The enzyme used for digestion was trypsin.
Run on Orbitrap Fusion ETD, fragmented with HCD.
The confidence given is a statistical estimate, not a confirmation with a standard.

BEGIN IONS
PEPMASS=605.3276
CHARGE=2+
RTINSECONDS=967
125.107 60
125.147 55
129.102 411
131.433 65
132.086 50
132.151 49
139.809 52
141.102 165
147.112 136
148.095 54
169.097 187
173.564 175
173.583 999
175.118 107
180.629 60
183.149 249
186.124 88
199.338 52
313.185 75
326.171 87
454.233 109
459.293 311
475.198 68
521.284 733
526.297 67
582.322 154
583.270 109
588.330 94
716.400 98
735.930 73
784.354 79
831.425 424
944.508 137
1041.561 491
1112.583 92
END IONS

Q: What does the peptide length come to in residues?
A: Peptide length = 11 residues.

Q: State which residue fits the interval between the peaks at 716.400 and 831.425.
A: The separation is 115.025, consistent with aspartate (D) at residue mass 115.027.

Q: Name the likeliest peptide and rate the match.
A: PAPIDQEPSKK
Certainty: 99%

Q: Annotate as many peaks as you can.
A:
y(1) 147.112
y(4) 459.293
y(5) 588.330
y(6) 716.400
y(7) 831.425
y(8) 944.508
y(9) 1041.561
y(9)^2 521.284
y(10) 1112.583
b(2) 169.097
y(1)-18 129.102
a(2) 141.102
PSK internal 313.185
PID internal 326.171
PIDQ internal 454.233
PIDQE internal 583.270

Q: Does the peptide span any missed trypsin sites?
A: The peptide has 1, after K10.

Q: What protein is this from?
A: Serine--tRNA ligase, cytoplasmic (Sars1, P26638), residues 473 to 483.

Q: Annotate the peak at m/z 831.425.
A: Peak m/z 831.425 -> y(7): the last 7 residues (DQEPSKK), charge 1+.